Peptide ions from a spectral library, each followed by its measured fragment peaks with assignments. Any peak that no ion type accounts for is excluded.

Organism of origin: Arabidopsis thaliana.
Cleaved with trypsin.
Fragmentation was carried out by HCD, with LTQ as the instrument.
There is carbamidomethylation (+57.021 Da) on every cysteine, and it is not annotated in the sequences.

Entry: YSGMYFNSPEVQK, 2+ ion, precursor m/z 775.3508
pic 120.081 / 20 "immonium F"
pic 129.102 / 37 "y1-H2O"
pic 130.086 / 17 "y1-NH3"
pic 136.075 / 100 "immonium Y"
pic 147.113 / 43 "y1"
pic 223.107 / 22 "a2"
pic 251.102 / 13 "b2"
pic 258.144 / 16 "y2-NH3"
pic 275.170 / 15 "y2"
pic 276.100 / 12 "internal SGM"
pic 290.113 / 36 "b3-H2O"
pic 308.123 / 41 "b3"
pic 600.339 / 33 "y5"
pic 687.368 / 19 "y6"
pic 801.410 / 28 "y7"
pic 948.476 / 37 "y8"
pic 1111.533 / 28 "y9"
Chance of being right: 99%

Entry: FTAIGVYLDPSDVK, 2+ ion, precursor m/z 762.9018
pic 120.081 / 41 "immonium F"
pic 129.102 / 13 "y1-H2O"
pic 136.076 / 22 "immonium Y"
pic 147.113 / 15 "y1"
pic 157.097 / 14 "internal GV"
pic 157.133 / 31 "internal AI-CO"
pic 185.128 / 28 "internal AI"
pic 221.128 / 22 "a2"
pic 231.113 / 58 "b2-H2O"
pic 242.150 / 12 "internal AIG"
pic 246.181 / 12 "y2"
pic 249.123 / 20 "b2"
pic 270.180 / 7 "internal IGV"
pic 300.119 / 9 "internal DPS"
pic 302.149 / 92 "b3-H2O"
pic 320.160 / 33 "b3"
pic 399.186 / 11 "internal PSDV"
pic 545.292 / 100 "y5"
pic 660.318 / 14 "y6"
pic 773.404 / 13 "y7"
pic 936.465 / 34 "y8"
pic 1035.536 / 10 "y9"
pic 1092.556 / 49 "y10"
pic 1205.633 / 8 "y11"
Chance of being right: 99%

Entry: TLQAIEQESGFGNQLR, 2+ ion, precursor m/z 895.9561
pic 101.071 / 64 "immonium Q"
pic 120.081 / 15 "immonium F"
pic 172.107 / 12 "internal QA-CO"
pic 175.118 / 45 "y1"
pic 185.128 / 9 "internal AI"
pic 187.143 / 64 "a2"
pic 200.102 / 40 "internal QA"
pic 215.138 / 49 "b2"
pic 240.096 / 8 "internal EQ-H2O"
pic 242.149 / 21 "internal LQ"
pic 243.132 / 10 "internal IE"
pic 258.106 / 11 "internal EQ"
pic 288.202 / 15 "y2"
pic 313.186 / 27 "internal LQA"
pic 325.188 / 9 "b3-H2O"
pic 343.197 / 69 "b3"
pic 353.181 / 10 "internal IEQ-H2O"
pic 371.191 / 19 "internal IEQ"
pic 396.223 / 25 "b4-H2O"
pic 397.207 / 11 "b4-NH3"
pic 414.233 / 100 "b4"
pic 416.258 / 7 "y3"
pic 509.309 / 8 "b5-H2O"
pic 527.318 / 18 "b5"
pic 530.304 / 9 "y4"
pic 587.326 / 40 "y5"
pic 656.356 / 8 "b6"
pic 734.398 / 11 "y6"
pic 779.882 / 15 "y14-H2O²⁺"
pic 791.414 / 37 "y7"
pic 878.446 / 67 "y8"
pic 887.447 / 13 "precursor-NH3²⁺"
pic 1007.487 / 50 "y9"
pic 1118.524 / 11 "y10-NH3"
pic 1135.546 / 53 "y10"
pic 1246.586 / 16 "y11-H2O"
pic 1264.588 / 98 "y11"
pic 1377.666 / 34 "y12"
pic 1448.707 / 34 "y13"
Chance of being right: 99%

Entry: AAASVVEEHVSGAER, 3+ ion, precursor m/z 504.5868
pic 102.055 / 34 "immonium E"
pic 110.072 / 100 "immonium H"
pic 115.087 / 80 "a2"
pic 143.082 / 85 "b2"
pic 175.119 / 71 "y1"
pic 283.139 / 59 "b4-H2O"
pic 414.212 / 20 "y4-H2O"
pic 498.233 / 33 "y9-H2O²⁺"
pic 507.237 / 19 "y9²⁺"
pic 519.253 / 51 "y5"
pic 556.771 / 43 "y10²⁺"
pic 618.319 / 27 "y6"
pic 669.320 / 63 "b14²⁺"
pic 685.339 / 21 "y13²⁺"
pic 755.380 / 27 "y7"
pic 1013.467 / 23 "y9"
Chance of being right: 99%

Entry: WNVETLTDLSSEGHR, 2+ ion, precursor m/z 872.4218
pic 110.072 / 29 "immonium H"
pic 159.091 / 75 "immonium W"
pic 175.119 / 83 "y1"
pic 284.101 / 37 "b2-NH3"
pic 301.129 / 100 "b2"
pic 400.199 / 35 "b3"
pic 672.303 / 28 "y6"
pic 785.384 / 35 "y7"
pic 863.903 / 29 "precursor-NH3²⁺"
pic 900.415 / 30 "y8"
pic 1001.466 / 64 "y9"
pic 1072.533 / 23 "b9"
pic 1114.546 / 33 "y10"
pic 1215.596 / 41 "y11"
pic 1344.649 / 37 "y12"
Chance of being right: 99%